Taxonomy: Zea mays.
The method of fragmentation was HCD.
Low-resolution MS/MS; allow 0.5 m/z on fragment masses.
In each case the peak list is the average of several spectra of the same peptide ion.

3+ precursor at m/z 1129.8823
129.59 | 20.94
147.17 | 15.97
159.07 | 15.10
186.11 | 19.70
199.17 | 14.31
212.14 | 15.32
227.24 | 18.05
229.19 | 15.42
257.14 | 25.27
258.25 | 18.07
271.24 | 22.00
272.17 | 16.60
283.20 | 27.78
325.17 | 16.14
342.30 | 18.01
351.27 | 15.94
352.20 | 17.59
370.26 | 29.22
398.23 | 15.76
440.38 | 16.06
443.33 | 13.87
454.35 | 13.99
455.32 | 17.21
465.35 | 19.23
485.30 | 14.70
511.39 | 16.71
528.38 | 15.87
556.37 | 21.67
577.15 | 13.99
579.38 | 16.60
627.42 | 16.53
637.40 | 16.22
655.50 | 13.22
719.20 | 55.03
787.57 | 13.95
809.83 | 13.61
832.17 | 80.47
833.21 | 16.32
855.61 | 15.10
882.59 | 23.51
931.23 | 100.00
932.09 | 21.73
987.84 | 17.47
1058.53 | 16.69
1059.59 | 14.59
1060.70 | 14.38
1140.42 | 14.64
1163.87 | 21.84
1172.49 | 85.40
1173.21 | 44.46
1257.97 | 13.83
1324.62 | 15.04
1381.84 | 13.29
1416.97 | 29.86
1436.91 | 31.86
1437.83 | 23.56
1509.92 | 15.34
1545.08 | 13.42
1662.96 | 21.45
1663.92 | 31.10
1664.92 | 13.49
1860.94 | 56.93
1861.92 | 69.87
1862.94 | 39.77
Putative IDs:
1. GGAIAWAN(deam)MGDPNASIPTPEPVVMRPMFGAFGK | toss-up
2. GGAIAWANMGDPN(deam)ASIPTPEPVVMRPMFGAFGK | toss-up
The doubt is over which residue is modified.
Peak annotations, taking the likeliest candidate: y1 +K (147.17) | y3 +FG (351.27) | y13 (1436.91) | y13++ (719.20) | y15 +PE (1662.96) | y15++ (832.17) | y16++ +T (882.59) | y17 +P (1860.94) | y17++ (931.23) | y18++ +I (987.84) | y22++ (1172.49) | y27++ (1416.97) | y28++ +W (1509.92) | b3 +GGA (186.11) | b5 +IA (370.26) | b6 +W (556.37) | b7 +A (627.42) | b27++ (1381.84) | b5-H2O (352.20) | a4 (271.24) | a5 (342.30) | a6 (528.38) | imm(W) (159.07) | y13 isotope (1437.83) | y17 isotope (1861.92)